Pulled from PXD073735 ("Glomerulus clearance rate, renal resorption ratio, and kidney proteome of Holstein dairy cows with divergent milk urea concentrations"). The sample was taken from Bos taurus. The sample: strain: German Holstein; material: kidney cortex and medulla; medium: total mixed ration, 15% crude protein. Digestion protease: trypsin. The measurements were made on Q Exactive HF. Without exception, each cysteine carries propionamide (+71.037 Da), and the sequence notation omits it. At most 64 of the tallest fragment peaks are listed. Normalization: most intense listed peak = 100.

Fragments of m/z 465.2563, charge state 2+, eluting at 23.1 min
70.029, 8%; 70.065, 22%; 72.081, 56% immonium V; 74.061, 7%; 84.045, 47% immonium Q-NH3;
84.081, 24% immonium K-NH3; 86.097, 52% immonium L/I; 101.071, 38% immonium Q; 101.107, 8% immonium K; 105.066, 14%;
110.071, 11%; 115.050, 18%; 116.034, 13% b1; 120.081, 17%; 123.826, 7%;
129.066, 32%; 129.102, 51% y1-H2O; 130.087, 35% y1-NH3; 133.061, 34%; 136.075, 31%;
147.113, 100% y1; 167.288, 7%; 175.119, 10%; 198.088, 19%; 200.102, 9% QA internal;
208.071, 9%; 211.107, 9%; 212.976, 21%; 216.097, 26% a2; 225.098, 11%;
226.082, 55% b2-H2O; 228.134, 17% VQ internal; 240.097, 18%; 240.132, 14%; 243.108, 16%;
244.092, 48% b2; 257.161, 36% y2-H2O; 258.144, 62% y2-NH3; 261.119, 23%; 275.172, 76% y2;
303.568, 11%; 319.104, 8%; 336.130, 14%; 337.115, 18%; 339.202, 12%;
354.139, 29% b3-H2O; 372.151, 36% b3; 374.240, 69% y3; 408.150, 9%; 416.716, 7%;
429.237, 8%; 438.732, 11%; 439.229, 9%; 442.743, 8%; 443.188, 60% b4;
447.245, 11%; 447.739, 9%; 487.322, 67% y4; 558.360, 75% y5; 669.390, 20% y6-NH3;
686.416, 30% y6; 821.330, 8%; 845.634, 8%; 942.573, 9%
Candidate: (+27.99)-SQQALVQK (0.90)
Modified residues: formylation on the N-terminus
Chemical formula: C39H68N12O14
Calculated monoisotopic mass: 928.4978 Da
Explained intensity: 69%
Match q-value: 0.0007
Measured neutral mass: 928.498 Da
Residues whose order the peaks leave open: none